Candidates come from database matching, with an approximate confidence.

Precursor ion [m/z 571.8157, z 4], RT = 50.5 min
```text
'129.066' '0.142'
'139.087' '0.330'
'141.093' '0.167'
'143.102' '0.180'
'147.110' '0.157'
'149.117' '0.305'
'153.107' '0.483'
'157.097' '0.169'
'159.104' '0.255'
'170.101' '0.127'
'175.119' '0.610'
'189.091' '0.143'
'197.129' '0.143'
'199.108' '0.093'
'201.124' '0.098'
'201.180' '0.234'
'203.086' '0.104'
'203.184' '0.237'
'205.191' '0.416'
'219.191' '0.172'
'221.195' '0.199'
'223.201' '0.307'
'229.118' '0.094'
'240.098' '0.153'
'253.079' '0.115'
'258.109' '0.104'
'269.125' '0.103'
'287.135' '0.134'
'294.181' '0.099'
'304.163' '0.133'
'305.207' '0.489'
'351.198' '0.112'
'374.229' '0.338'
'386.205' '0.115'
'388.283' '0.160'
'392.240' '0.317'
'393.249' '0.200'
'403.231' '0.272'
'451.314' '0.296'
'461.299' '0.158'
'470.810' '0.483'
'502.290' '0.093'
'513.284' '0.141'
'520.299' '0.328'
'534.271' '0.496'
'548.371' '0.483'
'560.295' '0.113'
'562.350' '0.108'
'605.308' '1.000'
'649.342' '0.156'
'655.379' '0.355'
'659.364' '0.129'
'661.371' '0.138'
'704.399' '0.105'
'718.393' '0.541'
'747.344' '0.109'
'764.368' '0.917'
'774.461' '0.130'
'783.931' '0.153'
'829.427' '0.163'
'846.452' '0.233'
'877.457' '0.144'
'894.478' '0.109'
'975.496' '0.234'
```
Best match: [iTRAQ8plex]-SQEDLK[iTRAQ8plex]EQLAMVER
Est. probability: 99%
Molecular formula: C83[13C]14H166N26[15N]2O32S
Monoisotopic mass: 2283.2354 Da
Precursor error: -0.7 ppm
Explained intensity: 47%
Bond coverage: 13 of 13
Observed mass: 2283.234 Da
Order taken from the database: none
Annotated peaks: 175.119 = y1, 201.124 = DL-CO internal, 203.086 = AM internal, 229.118 = DL internal, 240.098 = QE-H2O internal, 258.109 = QE internal, 287.135 = y2-NH3, 304.163 = y2, 386.205 = y3-NH3, 392.240 = b1, 403.231 = y3, 502.290 = b2-H2O, 520.299 = b2, 534.271 = y4, 562.350 = K[iTRAQ8plex]E internal, 605.308 = y5, 649.342 = b3, 655.379 = b6 2+, 704.399 = y9 2+, 718.393 = y6, 747.344 = b4-NH3, 764.368 = b4, 783.931 = b8 2+, 829.427 = y7-NH3, 846.452 = y7, 877.457 = b5, 975.496 = y8

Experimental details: The material is from Sus scrofa domesticus. Muscle lysed in SDS/urea buffer with PMSF, reduced with TCEP, alkylated with iodoacetamide, trypsin digested, iTRAQ 8-plex labelled, pooled and fractionated; nano-LC-MS/MS on an Orbitrap instrument. Sample conditions: run type: fraction series; strain: Duroc x Landrace x Large White crossbred; material: longissimus dorsi skeletal muscle; multiplexed diets: control (1.31% lysine), lysine deficiency (0.83% lysine), lysine rescue, pooled reference; fraction: 10. The proteins were cleaved with trypsin. Mass spectrometer Orbitrap Fusion, fragmentation HCD.